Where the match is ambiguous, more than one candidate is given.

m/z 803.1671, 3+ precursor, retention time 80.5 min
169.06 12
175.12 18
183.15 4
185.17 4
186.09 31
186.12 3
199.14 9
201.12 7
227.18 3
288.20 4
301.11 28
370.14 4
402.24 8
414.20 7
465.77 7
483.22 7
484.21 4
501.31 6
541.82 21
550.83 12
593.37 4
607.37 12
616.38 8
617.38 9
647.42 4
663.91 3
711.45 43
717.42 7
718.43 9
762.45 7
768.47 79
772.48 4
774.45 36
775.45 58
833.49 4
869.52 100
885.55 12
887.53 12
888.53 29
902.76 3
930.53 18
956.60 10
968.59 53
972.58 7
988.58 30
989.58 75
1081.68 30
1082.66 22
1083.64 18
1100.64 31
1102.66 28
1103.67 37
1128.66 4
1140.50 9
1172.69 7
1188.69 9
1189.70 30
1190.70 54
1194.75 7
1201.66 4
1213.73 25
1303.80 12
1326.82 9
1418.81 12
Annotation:
mz,ion
175.12,y1+
199.14,b2+
201.12,internal VT
227.18,internal LL
402.24,y3+
501.31,y4+
541.82,b10-H2O++
550.83,b10++
607.37,b11++
663.91,b12++
711.45,y6+
768.47,y7+
772.48,b6+
869.52,y8+
885.55,b7+
888.53,b17-H2O++
956.60,b8+
968.59,y9+
1081.68,y10+
1100.64,b10+
1194.75,y11+
1213.73,b11+
1326.82,b12+
Leading candidate: VVFLK(cam)QLASGLLLVTGPLVLNR (70%)
Neutral mass: 2406.479 Da

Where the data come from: The biological material was derived from Homo sapiens. Recorded for this sample: strain: HEK293T; material: cells; treatment: paclitaxel (mitotic arrest); time: mitosis; medium: DMEM with 10% fetal bovine serum; extract: anti-FLAG immunoprecipitation, in-gel digest. Enzyme used for proteolysis: trypsin. The fragmentation method was HCD, and the measurements were made on Q Exactive HF.